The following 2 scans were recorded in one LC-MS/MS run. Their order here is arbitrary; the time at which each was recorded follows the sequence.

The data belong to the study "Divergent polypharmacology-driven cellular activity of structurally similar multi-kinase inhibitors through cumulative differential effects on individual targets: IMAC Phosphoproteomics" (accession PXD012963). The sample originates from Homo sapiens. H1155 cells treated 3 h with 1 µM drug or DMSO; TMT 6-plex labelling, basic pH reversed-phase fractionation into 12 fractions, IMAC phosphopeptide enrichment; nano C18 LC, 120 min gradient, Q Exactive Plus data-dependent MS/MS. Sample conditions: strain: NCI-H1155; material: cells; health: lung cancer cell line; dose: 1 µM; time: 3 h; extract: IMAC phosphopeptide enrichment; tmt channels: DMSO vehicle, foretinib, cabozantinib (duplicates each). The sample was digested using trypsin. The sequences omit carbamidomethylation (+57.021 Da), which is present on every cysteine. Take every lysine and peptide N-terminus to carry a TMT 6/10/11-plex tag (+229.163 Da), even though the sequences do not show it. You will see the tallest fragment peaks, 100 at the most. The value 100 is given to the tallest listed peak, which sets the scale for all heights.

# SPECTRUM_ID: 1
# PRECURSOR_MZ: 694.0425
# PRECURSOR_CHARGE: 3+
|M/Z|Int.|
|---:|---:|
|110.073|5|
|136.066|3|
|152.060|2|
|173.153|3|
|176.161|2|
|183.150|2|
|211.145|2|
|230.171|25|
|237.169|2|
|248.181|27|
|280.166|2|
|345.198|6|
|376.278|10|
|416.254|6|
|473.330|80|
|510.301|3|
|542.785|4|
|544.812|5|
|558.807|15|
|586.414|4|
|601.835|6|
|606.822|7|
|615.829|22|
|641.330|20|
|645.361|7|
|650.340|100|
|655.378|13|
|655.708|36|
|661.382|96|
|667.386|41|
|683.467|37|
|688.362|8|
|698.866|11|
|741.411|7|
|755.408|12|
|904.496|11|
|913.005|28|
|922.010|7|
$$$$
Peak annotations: int. PL-CO (183.150) | int. PL (211.145) | tag ion (230.171) | y2²⁺ (237.169) | b1 (345.198) | y1 (376.278) | b3²⁺ (416.254) | y2 (473.330) | b6²⁺ (558.807) | y3 (586.414) | b7-H2O²⁺ (606.822) | b7²⁺ (615.829) | b8-H3PO4²⁺ (650.340) | parent-H3PO4³⁺ (661.382) | y4 (683.467) | parent-NH3³⁺ (688.362) | b9-H3PO4²⁺ (698.866) | b10-H3PO4²⁺ (755.408)
Possible peptides:
#1 DKENGNNS[+79.9663]PLPK | 0.99
Elution time: 21.4 minutes

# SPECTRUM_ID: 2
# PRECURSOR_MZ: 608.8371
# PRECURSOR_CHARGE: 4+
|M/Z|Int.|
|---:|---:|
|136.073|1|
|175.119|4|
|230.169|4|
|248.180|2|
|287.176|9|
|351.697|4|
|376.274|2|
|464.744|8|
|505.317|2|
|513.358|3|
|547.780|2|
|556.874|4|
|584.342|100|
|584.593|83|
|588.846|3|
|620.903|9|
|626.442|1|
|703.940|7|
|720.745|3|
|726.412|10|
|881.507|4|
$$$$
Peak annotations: y1 (175.119) | tag ion (230.169) | y4²⁺ (287.176) | y5²⁺ (351.697) | y7²⁺ (464.744) | b3 (513.358) | y9-H3PO4²⁺ (547.780) | b6²⁺ (556.874) | parent-H3PO4⁴⁺ (584.342) | parent-H3PO4⁴⁺ isotope (584.593) | b7²⁺ (620.903) | b4 (626.442) | b9-H3PO4²⁺ (703.940) | b12-H3PO4²⁺ (881.507)
Possible peptides:
#1 LGILEKQPS[+79.9663]PEEIRER | 0.99
Elution time: 36.0 minutes